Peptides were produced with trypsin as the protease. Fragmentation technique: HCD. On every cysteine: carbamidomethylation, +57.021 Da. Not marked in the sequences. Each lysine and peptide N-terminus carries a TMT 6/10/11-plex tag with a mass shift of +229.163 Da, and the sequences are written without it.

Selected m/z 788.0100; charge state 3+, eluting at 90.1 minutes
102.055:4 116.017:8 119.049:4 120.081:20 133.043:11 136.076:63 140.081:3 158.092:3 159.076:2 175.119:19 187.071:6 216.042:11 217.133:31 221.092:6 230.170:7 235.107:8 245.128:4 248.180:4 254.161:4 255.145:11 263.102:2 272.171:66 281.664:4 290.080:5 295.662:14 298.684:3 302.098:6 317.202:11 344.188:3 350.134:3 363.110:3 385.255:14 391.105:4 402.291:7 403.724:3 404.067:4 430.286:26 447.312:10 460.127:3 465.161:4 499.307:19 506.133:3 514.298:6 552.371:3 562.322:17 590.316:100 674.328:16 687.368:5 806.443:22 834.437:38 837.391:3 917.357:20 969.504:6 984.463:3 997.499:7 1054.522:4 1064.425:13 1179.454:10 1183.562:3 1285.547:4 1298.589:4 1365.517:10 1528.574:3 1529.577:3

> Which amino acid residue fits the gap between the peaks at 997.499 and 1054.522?
The spacing comes out at 57.023. That corresponds to glycine (G), residue mass 57.021.

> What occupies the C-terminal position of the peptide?
That is arginine (R).

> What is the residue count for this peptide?
Residues: 16.

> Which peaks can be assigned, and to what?
102.06 → imm E
120.08 → imm F
133.04 → imm C(cam)
136.08 → imm Y
158.09 → y1-17
159.08 → GE-28 internal
175.12 → y1
187.07 → GE internal
216.04 → imm Y(ph)
217.13 → PF-28 internal
221.09 → YG internal
230.17 → whole tag
235.11 → DF-28 internal
245.13 → PF internal
254.16 → y2-18
255.15 → y2-17
263.10 → DF internal
272.17 → y2
290.08 → CE internal
302.10 → GED internal
317.20 → b1
350.13 → YGE internal
363.11 → FY[Phospho]-28 internal
385.26 → y3
391.11 → FY[Phospho] internal
402.29 → a2
404.07 → Y[Phospho]C internal
430.29 → b2
465.16 → YGED internal
506.13 → DFY[Phospho] internal
514.30 → y4
562.32 → a3
590.32 → b3
674.33 → y5
687.37 → b4
806.44 → a5
834.44 → b5
917.36 → y6
969.50 → a6
997.50 → b6
1054.52 → b7
1064.43 → y7
1179.45 → y8
1183.56 → b8
1298.59 → b9
1365.52 → y10
1528.57 → y11
1529.58 → y11 M+1

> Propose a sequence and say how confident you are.
* SLCPFYGEDFY[Phospho]CEIPR (confident)

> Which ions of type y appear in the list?
y1, y2, y3, y4, y5, y6, y7, y8, y10 and y11.